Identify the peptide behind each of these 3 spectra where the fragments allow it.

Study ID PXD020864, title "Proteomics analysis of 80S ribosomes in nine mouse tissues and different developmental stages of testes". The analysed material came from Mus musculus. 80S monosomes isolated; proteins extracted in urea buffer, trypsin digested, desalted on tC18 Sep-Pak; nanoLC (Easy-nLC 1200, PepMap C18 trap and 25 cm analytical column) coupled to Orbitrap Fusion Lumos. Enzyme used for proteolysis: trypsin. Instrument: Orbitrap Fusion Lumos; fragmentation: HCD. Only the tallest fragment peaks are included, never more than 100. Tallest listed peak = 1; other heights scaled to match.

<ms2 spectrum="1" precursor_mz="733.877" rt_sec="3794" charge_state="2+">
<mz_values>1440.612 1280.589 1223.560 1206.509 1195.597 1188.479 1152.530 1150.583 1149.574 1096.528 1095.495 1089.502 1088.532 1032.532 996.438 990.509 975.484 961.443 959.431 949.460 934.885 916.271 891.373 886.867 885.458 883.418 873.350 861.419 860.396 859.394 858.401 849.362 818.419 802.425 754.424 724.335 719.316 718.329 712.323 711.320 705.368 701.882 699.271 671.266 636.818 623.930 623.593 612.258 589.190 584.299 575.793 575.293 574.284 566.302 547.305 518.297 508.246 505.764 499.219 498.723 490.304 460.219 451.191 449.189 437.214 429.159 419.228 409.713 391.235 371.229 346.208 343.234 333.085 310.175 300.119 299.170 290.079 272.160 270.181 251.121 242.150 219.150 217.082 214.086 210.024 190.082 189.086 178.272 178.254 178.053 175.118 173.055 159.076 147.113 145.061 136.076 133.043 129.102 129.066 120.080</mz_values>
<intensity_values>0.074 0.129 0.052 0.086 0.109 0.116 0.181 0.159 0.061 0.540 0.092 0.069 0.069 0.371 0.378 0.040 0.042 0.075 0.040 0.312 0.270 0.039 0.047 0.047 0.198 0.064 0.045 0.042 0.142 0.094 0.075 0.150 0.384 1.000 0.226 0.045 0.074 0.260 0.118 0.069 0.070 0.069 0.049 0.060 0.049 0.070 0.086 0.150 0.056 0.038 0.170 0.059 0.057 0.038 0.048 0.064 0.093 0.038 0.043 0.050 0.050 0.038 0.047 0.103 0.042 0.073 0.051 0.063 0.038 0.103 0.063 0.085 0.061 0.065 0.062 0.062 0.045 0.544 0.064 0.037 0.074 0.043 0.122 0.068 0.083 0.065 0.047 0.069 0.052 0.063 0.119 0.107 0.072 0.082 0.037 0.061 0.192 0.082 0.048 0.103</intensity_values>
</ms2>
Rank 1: TGLVFM[Oxidation]PGTIQMR [0.80]; else TGLVFMPGTIQM[Oxidation]R [0.10]; else TGLVFMP[Oxidation]GTIQMR [0.05]
Matched peaks under the best match:
802.425: y7
272.160: b3
1096.528: y9
1032.532: y9-CH4SO
949.460: y8
885.458: y8-CH4SO
175.118: y1
1195.597: y10
371.229: b4
120.080: imm(F)
343.234: a4
159.076: b2
705.368: y6
701.882: p-CH4SO 2+
518.297: b5
270.181: internal GLV
490.304: a5
547.305: y4

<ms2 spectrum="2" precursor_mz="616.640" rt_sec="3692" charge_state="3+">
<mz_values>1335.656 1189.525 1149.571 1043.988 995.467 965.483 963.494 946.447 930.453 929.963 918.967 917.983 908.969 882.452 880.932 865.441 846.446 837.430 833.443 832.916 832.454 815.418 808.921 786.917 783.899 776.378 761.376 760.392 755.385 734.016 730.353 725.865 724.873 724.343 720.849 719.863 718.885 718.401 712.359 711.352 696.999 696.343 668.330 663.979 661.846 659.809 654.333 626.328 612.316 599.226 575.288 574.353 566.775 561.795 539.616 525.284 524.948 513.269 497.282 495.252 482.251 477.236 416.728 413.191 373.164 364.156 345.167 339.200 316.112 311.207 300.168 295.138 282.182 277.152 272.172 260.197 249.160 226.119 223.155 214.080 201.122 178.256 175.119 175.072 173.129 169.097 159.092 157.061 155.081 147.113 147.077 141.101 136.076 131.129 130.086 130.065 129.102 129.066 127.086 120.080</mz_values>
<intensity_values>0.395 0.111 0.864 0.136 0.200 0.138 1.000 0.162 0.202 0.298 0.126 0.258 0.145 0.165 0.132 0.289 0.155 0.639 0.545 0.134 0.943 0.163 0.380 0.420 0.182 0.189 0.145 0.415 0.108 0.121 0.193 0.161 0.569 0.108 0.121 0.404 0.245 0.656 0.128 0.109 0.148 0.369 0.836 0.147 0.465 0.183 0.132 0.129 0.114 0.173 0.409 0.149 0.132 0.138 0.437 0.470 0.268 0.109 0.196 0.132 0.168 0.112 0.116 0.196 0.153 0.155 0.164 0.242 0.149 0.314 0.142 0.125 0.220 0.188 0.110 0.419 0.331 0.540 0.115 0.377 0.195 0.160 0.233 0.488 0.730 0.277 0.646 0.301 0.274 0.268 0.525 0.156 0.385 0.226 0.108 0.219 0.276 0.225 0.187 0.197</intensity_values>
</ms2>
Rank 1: SSGPALWWMNGSGKEIK [0.99]
Matched peaks:
963.494: y9
832.454: y8
1149.571: y10
668.330: y11 2+
718.401: y7
159.092: imm(W)
837.430: y15 2+
724.873: y12 2+
226.119: internal GPA
147.077: a2
175.072: b2
539.616: y14 3+
260.197: y2
760.392: y13 2+
575.288: y10 2+
1335.656: y11
808.921: y14 2+
214.080: b3-H2O
157.061: b2-H2O
169.097: internal PA
129.102: y1-H2O
155.081: internal GP
147.113: y1
282.182: internal PAL
730.353: b14 2+
127.086: internal GP-CO
659.809: y11-NH3 2+
482.251: y9 2+
815.418: y8-NH3
141.101: internal PA-CO
373.164: internal WW
574.353: y5
880.932: y16 2+
495.252: b6-H2O
566.775: y10-NH3 2+
416.728: y8 2+
513.269: b6
130.086: y1-NH3

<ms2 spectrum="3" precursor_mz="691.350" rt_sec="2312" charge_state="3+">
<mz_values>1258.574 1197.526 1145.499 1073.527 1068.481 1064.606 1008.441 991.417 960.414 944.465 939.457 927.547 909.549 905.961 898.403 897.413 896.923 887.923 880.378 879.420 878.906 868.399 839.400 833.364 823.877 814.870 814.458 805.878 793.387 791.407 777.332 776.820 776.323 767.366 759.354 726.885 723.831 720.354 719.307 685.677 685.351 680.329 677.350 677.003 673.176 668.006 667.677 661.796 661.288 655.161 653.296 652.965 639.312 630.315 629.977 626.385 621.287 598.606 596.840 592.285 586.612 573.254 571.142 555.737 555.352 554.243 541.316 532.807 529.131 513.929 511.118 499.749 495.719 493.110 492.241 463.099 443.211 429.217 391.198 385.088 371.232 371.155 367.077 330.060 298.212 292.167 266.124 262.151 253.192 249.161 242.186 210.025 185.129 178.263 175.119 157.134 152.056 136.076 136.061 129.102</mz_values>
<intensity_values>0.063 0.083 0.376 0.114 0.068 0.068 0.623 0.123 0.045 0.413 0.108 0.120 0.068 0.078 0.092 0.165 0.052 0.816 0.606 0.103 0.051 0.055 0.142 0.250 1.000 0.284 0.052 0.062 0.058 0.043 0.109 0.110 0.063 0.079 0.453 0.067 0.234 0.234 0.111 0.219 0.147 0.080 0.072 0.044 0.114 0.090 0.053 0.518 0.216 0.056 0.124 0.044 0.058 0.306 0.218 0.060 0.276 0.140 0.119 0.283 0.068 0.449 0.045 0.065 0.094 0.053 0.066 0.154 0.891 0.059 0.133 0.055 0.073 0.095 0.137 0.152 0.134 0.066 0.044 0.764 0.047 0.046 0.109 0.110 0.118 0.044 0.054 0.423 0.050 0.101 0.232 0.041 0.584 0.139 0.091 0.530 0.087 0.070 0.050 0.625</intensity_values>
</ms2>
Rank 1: ALLKEASTIHQC[Carbamidomethyl]VETESR [0.99]
Matched peaks:
823.877: y14 2+
887.923: y15 2+
1008.441: y8
880.378: y7
185.129: b2
157.134: a2
759.354: y13 2+
573.254: y9 2+
262.151: y2
944.465: y16 2+
1145.499: y9
630.315: y16 3+ M+1
814.870: y14-H2O 2+
592.285: y15 3+
621.287: y5
720.354: y6
723.831: y12 2+
242.186: internal LK
685.677: p-NH3 3+
629.977: y16 3+
532.807: b10 2+
685.351: p-H2O 3+
492.241: y4
991.417: y8-NH3
927.547: b9
596.840: b11 2+
298.212: b3
879.420: y15-NH3 2+
555.352: b5
175.119: y1
668.006: y17 3+ M+1
680.329: y11 2+
905.961: b16 2+
495.719: y8-H2O 2+
909.549: b9-H2O
1064.606: b10
1258.574: y10
626.385: b6
266.124: internal HQ
667.677: y17 3+
814.458: b8
878.906: y15-H2O 2+
371.232: internal LKE
391.198: y3